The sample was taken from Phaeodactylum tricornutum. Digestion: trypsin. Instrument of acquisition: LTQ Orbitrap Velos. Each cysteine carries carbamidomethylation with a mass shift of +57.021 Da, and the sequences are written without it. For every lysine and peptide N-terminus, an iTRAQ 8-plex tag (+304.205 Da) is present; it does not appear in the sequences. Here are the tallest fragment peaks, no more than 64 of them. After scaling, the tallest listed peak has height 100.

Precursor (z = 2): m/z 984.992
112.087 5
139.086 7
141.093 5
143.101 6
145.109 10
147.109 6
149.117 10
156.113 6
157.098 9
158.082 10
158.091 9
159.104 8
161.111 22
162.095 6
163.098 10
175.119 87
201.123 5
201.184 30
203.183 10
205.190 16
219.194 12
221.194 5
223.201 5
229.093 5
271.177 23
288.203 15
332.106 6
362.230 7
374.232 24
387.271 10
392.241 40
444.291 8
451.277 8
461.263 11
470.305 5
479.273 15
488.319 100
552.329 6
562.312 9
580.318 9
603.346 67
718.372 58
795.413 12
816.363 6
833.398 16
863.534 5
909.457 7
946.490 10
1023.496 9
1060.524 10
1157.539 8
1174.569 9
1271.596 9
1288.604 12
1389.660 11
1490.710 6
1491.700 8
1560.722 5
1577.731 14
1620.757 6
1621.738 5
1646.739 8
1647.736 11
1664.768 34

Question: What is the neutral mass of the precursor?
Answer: 1967.969 Da, which is the difference m/z − 1.00728 multiplied by 2.

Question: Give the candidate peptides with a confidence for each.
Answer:
* SSTTNNNLDDDTVLR: 0.99

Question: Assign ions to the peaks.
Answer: y_4 (488.319) | y_1 (175.119) | y_5 (603.346) | y_6 (718.372) | b_1 (392.241) | b_13-NH3 (1664.768) | y_2-NH3 (271.177) | y_7 (833.398) | y_2 (288.203) | b_2 (479.273) | y_14 (1577.731) | b_5 (795.413) | y_11 (1288.604) | y_12 (1389.660) | b_2-H2O (461.263) | y_8 (946.490) | y_3 (387.271) | y_9 (1060.524) | y_10 (1174.569) | b_3 (580.318) | y_11-NH3 (1271.596) | y_1-NH3 (158.091) | b_3-H2O (562.312) | b_7 (1023.496) | a_2 (451.277) | y_10-NH3 (1157.539) | b_6 (909.457) | a_3 (552.329) | y_13 (1490.710) | int(DDT) (332.106) | y_14-NH3 (1560.722) | int(NN) (229.093) | R-NH3 immonium (112.087) | int(TV) (201.123) | y_4-H2O (470.305)

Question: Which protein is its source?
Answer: Transmembrane protein (PTTT1_LOCUS18944, A0A8J9SUI1), residues 37 to 51.

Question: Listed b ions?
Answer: b1, b2, b3, b5, b6 and b7.

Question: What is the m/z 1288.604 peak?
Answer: The m/z 1288.604 peak is y_11, meaning the last 11 residues (NNNLDDDTVLR), charge 1+.

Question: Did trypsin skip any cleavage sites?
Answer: There are none.